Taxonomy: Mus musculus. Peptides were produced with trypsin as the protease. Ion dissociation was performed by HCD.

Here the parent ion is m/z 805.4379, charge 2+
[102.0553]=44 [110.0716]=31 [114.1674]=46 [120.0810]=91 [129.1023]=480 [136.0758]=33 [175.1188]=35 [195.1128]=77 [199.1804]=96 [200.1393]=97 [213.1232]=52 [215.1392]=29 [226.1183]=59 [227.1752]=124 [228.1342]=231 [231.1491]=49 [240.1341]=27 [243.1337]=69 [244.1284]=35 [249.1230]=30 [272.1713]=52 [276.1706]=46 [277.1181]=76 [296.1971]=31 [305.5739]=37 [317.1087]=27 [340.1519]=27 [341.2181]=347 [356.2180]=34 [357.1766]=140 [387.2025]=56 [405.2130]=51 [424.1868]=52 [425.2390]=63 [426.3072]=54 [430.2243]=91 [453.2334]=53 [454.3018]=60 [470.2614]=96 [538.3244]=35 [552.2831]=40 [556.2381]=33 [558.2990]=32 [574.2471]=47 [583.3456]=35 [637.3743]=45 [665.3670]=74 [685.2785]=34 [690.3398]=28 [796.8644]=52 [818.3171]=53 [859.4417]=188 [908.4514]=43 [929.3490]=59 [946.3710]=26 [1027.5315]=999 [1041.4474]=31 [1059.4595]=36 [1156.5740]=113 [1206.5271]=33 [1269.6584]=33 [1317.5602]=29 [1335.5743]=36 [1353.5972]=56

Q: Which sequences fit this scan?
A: LLNLEPAPGFTANPR, firm

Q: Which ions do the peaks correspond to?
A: y10 1027.5315, b3 341.2181, internal LN 228.1342, y8 859.4417, internal NLE 357.1766, b2 227.1752, y11 1156.5740, internal LN-CO 200.1393, a2 199.1804, internal LNLE 470.2614, F immonium 120.0810, y8^2 430.2243, internal LE 243.1337, b4 454.3018, internal APG 226.1183, a4 426.3072, y2 272.1713, E immonium 102.0553, y1 175.1188, b5 583.3456, y12 1269.6584, y5 558.2990, internal FT 249.1230, internal LE-CO 215.1392

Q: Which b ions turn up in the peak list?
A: b2, b3, b4 and b5.

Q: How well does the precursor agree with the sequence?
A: The m/z calculates to 805.4385, so the error is -0.7 ppm.